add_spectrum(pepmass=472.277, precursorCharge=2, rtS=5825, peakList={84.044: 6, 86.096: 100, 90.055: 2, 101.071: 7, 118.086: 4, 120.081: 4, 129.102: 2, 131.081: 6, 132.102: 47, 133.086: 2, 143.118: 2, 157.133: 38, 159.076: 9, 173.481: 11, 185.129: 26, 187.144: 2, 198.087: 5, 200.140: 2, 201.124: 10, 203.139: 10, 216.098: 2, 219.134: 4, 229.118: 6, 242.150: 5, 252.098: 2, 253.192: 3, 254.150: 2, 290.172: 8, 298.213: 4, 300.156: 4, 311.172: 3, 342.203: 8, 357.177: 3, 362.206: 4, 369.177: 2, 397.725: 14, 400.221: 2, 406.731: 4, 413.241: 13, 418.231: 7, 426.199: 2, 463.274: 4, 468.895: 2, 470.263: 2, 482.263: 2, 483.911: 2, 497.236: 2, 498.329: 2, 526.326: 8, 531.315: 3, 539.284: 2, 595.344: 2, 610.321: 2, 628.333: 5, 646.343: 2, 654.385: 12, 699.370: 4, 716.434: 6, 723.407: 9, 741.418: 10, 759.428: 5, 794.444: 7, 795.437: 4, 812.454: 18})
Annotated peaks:
  132.102 y_1
  203.139 y_2
  290.172 y_3
  418.231 y_4
  531.315 y_5
  646.343 y_6
  759.428 y_7
  185.129 b_2
  298.213 b_3
  413.241 b_4
  526.326 b_5
  654.385 b_6
  741.418 b_7
  812.454 b_8
  400.221 y_4-H2O
  628.333 y_6-H2O
  723.407 b_7-H2O
  794.444 b_8-H2O
  157.133 a_2
  498.329 a_5
  463.274 p-H2O^2
  131.081 internal SA-CO
  159.076 internal SA
  198.087 internal QS-H2O
  201.124 internal LD-CO
  216.098 internal QS
  229.118 internal LD
  242.150 internal LQ
  342.203 internal LLD
  357.177 internal DLQ
  470.263 internal LDLQ
  84.044 imm Q-NH3
  86.096 imm L/I
  101.071 imm Q
Proposed peptides:
* ALLDLQSAL (secure)
Mods: none | Chemical formula: C42H74N10O14 | Theoretical neutral mass: 942.5386 Da | Cleavages seen: 7 of 8 | Residues whose order the peaks leave open: A1-L2

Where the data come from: Origin (species): Homo sapiens. Sample conditions: run type: fraction series; strain: SK-N-MC expressing HLA-A*02:01; material: cells; health: Ewing sarcoma; treatment: interferon gamma; dose: 100 IU/mL; time: 24 h; extract: HLA class I peptides (bb7.2 immunoprecipitation); fraction: 9. No protease was added before measurement. Which instrument and fragmentation? Orbitrap Fusion and HCD.